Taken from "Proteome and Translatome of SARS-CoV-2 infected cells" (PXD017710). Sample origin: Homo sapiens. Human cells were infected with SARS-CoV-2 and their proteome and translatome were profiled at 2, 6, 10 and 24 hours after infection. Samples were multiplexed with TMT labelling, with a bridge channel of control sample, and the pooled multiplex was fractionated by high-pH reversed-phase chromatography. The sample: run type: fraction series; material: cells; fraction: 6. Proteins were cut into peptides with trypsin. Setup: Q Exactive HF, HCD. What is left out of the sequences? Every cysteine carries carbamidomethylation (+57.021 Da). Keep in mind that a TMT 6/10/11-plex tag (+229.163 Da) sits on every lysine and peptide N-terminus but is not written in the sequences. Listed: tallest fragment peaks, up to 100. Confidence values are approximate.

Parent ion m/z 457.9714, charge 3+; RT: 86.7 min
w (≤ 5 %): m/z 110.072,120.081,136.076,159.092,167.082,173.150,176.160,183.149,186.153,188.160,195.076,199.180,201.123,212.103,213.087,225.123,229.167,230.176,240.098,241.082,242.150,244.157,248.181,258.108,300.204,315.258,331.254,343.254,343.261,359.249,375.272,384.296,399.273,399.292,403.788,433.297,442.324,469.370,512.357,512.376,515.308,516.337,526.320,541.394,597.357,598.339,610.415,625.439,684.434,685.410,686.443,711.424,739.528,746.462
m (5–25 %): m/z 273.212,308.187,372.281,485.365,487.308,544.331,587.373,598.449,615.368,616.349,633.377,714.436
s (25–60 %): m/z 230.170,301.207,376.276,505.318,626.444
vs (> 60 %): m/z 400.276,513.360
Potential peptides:
1) AVLLLQEK 99%
Modifications: only the fixed ones; Molecular formula: C58[13C]8H116N12[15N]2O16; Monoisotopic mass: 1370.8903 Da; Intensity explained: 81%; Bonds covered: 7 of 7; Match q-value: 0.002; Protein: Lanosterol synthase (LSS, P48449); Protein positions: 463-470
Ion assignments:
y1	376.276
y2	505.318
y3	633.377
y4	746.462
b1	301.207
b2	400.276
b3	513.360
b4	626.444
b5	739.528
y1-NH3	359.249
y2-H2O	487.308
y2-H2O++	244.157
y3-H2O	615.368
y3-NH3	616.349
y3-H2O++	308.187
a1	273.212
a2	372.281
a3	485.365
a4	598.449
int QE-H2O	240.098
int LQ	242.150
int QE	258.108
cleaved tag	230.170